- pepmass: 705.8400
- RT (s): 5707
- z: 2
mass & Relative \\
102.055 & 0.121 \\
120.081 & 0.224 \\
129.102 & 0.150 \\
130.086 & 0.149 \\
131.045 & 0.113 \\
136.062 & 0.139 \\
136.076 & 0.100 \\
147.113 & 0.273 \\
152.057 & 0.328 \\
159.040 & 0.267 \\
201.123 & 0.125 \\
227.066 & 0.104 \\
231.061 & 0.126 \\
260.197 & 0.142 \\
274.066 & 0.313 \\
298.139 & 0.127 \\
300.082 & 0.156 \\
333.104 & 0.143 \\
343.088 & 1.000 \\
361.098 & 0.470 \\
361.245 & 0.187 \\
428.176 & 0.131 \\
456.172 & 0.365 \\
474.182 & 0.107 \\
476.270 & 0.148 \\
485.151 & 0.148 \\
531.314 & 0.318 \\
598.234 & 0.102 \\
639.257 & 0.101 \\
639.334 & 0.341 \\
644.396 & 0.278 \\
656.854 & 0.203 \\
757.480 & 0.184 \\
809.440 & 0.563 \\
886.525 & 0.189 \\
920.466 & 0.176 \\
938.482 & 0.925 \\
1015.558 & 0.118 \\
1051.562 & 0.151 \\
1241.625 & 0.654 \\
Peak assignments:
- 147.113: y1 +K
- 260.197: y2 +L
- 361.245: y3 +T
- 476.270: y4 +D
- 639.334: y5 +Y
- 809.440: y7 +GI
- 938.482: y8 +E
- 1051.562: y9 +I
- 129.102: y1-H2O
- 130.086: y1-NH3
- 920.466: y8-H2O
- 102.055: immonium E
- 136.076: immonium Y
Best match: (+42.01)-DDSIEGIYDTLK
Estimated confidence: very strong, 99%
PTMs: acetylation on the N-terminus; Molecular formula: C61H95N13O25; Precursor mass error: +6.5 ppm; Protein: Ribonucleoside-diphosphate reductase large subunit (RRM1, P23921); Residues: 225-236; Species: Homo sapiens

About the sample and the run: Sample: Homo sapiens. Experimental condition: method: Q Exactive. The digesting enzyme was trypsin. Precursors were fragmented using HCD.